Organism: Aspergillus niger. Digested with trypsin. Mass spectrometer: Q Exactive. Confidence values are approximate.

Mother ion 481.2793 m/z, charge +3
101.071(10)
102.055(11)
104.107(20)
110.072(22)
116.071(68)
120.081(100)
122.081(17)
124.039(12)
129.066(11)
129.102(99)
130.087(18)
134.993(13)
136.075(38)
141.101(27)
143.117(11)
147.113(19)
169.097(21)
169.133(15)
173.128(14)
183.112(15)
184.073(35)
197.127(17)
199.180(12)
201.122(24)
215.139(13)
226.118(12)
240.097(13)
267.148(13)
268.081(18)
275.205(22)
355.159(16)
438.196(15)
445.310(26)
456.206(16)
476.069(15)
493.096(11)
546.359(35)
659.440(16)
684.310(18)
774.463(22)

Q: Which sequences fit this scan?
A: VPAGETLDLTGLKK
Certainty: very high
Competing matches: n/a

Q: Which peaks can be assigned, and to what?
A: 129.10 y1-H2O, 546.36 y5, 445.31 y4, 774.46 y7, 275.21 y2, 147.11 y1, 130.09 y1-NH3, 197.13 b2, 659.44 y6, 456.21 PAGET internal, 355.16 PAGE internal, 169.13 a2, 226.12 PAG internal, 102.06 immonium E

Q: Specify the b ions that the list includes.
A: b2.